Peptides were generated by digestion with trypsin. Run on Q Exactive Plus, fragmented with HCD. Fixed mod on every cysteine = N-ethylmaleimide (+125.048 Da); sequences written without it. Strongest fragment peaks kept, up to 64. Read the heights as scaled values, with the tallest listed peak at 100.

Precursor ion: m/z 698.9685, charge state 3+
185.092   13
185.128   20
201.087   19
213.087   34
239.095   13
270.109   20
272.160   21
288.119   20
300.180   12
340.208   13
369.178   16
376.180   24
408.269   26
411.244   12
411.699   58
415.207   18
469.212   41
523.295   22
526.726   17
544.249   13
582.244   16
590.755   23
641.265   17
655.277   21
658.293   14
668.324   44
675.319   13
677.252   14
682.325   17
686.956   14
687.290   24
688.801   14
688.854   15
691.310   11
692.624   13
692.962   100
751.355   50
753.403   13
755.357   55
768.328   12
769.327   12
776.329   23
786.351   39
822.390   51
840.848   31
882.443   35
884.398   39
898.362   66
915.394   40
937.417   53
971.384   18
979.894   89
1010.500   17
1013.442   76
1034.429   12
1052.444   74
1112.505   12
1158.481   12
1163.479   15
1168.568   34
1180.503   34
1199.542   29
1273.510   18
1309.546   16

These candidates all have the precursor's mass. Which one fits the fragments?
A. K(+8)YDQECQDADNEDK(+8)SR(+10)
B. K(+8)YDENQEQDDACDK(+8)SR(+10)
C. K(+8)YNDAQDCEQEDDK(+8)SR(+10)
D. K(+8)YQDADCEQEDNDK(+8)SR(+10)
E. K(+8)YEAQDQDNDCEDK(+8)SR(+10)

Choose B, K(+8)YDENQEQDDACDK(+8)SR(+10).

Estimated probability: 99%
Peak identities: 185.128 -> y_1 | 272.160 -> y_2 | 408.269 -> y_3 | 523.295 -> y_4 | 751.355 -> y_5 | 376.180 -> y_5^2+ | 822.390 -> y_6 | 411.699 -> y_6^2+ | 937.417 -> y_7 | 469.212 -> y_7^2+ | 1052.444 -> y_8 | 526.726 -> y_8^2+ | 1180.503 -> y_9 | 590.755 -> y_9^2+ | 1309.546 -> y_10 | 655.277 -> y_10^2+ | 776.329 -> y_12^2+ | 840.848 -> y_13^2+ | 898.362 -> y_14^2+ | 979.894 -> y_15^2+ | 300.180 -> b_2 | 415.207 -> b_3 | 544.249 -> b_4 | 658.293 -> b_5 | 786.351 -> b_6 | 915.394 -> b_7 | 1158.481 -> b_9 | 1273.510 -> b_10 | 1034.429 -> y_8-18 | 1163.479 -> y_9-17 | 582.244 -> y_9-17^2+ | 971.384 -> y_15-17^2+ | 641.265 -> b_5-17 | 769.327 -> b_6-17 | 692.962 -> prec-18^3+